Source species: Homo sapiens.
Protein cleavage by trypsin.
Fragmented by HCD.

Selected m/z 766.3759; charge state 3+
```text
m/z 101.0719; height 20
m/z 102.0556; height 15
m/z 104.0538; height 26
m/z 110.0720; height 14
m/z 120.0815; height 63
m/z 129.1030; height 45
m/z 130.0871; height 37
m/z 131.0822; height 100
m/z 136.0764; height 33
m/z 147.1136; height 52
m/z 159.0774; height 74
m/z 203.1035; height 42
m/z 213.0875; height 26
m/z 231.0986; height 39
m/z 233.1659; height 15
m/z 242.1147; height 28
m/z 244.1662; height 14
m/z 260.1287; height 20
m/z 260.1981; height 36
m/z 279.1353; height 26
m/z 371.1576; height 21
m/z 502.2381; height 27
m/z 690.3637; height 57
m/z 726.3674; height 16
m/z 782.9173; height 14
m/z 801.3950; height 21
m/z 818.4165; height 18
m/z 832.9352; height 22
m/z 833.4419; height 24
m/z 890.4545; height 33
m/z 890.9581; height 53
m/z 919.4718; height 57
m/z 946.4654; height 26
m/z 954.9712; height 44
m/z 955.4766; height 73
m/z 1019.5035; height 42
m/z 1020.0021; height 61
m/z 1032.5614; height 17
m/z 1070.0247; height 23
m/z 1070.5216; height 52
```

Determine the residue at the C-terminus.
Lysine (K)

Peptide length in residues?
20 amino acid residues.

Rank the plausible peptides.
#1 SATEEDTIRMMITQGNMQLK 99%

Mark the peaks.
{"y1": 147.1136, "y2": 260.1981, "y6": 690.3637, "y7": 818.4165, "y8": 919.4718, "y9": 1032.5614, "y14^2+": 832.9352, "y15^2+": 890.4545, "y16^2+": 954.9712, "y17^2+": 1019.5035, "y18^2+": 1070.0247, "b2": 159.0774, "b3": 260.1287, "b9^2+": 502.2381, "y1-H2O": 129.1030, "y1-NH3": 130.0871, "y7-NH3": 801.3950, "y16-NH3^2+": 946.4654, "b3-H2O": 242.1147, "b4-H2O": 371.1576, "a2": 131.0822, "int. TE-CO": 203.1035, "int. TE-H2O": 213.0875, "int. TE": 231.0986, "imm Q": 101.0719, "imm E": 102.0556, "imm M": 104.0538, "y14^2+ M+1": 833.4419, "y15^2+ M+1": 890.9581, "y16^2+ M+1": 955.4766, "y17^2+ M+1": 1020.0021, "y18^2+ M+1": 1070.5216}

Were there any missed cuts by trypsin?
1 skipped, after R9.

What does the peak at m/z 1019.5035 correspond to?
mz=1019.5035; ion=y17^2+; description=the last 17 residues (EEDTIRMMITQGNMQLK), charge 2+

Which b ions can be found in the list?
b2, b3 and b9.